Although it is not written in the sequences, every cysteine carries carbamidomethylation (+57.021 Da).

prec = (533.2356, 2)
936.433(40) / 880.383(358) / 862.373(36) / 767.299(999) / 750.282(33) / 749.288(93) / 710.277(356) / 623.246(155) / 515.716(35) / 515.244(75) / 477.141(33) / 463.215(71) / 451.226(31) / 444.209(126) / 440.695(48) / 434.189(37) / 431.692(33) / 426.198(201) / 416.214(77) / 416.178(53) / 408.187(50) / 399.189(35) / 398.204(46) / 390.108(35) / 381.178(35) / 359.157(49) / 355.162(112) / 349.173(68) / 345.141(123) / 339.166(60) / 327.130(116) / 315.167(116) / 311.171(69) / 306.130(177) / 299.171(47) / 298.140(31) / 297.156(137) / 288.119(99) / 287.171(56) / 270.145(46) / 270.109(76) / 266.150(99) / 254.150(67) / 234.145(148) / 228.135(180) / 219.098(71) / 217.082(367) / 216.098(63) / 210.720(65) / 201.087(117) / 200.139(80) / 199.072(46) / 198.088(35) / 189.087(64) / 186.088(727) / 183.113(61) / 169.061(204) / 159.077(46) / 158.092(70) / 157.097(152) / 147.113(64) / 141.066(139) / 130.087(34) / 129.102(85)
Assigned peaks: 129.102 y1-H2O; 130.087 y1-NH3; 147.113 y1; 158.092 a2; 169.061 b2-NH3; 186.088 b2; 200.139 internal NL-CO; 228.135 internal NL; 234.145 y2; 299.171 b3; 339.166 b4-NH3; 349.173 y3; 390.108 internal CND; 426.198 b5-NH3; 431.692 y8-H2O^2+; 440.695 y8^2+; 463.215 y4; 477.141 internal SCND; 623.246 y5; 710.277 y6; 749.288 y7-H2O; 767.299 y7; 862.373 y8-H2O; 880.383 y8
Sequence: ANLGSCNDSK (confidence 0.99)
PTMs: only the fixed ones; Theoretical neutral mass: 1064.4557 Da; Precursor error: +0.9 ppm; Intensity explained: 56%; Bond coverage: 8 of 9; Protein: Protein S100-A14 (S100A14, Q9HCY8); Precursor neutral mass: 1064.457 Da

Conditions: Sample source (organism): Homo sapiens. The data were collected using HCD fragmentation.